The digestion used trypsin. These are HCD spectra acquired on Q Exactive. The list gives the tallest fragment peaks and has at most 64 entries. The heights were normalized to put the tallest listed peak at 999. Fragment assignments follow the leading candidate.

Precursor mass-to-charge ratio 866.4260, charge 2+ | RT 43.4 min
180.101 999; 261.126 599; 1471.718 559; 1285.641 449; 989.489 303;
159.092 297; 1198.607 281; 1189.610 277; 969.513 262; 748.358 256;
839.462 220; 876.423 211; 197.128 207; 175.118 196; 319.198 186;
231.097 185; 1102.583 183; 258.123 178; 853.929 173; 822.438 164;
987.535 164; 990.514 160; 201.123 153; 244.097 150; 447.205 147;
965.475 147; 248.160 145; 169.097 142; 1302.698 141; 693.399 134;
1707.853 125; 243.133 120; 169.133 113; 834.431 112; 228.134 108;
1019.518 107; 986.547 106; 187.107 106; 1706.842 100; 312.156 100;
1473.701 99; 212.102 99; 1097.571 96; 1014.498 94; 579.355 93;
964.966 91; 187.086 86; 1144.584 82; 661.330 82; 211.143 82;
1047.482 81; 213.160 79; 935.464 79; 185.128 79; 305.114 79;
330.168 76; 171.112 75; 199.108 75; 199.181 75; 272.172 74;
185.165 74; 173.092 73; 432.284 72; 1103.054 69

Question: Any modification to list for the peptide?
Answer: Yes (oxidation on M2).

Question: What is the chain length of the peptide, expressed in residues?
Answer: 14 residues long.

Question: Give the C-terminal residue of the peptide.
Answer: Lysine, i.e. K.

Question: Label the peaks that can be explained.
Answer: 248.160 y2, 319.198 y3, 432.284 y4, 579.355 y5, 693.399 y6, 822.438 y7, 969.513 y8, 1097.571 y9, 1198.607 y10, 1285.641 y11, 1471.718 y12, 261.126 b2, 447.205 b3, 197.128 b2-CH4SO, 834.431 p-CH4SO++, 159.092 imm(W)

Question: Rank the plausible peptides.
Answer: LM(ox)WSTQFENFLATK, high

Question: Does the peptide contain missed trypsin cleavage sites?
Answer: No, none.

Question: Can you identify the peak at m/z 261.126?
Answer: It is b2 at m/z 261.126: the first 2 residues (LM), charge 1+.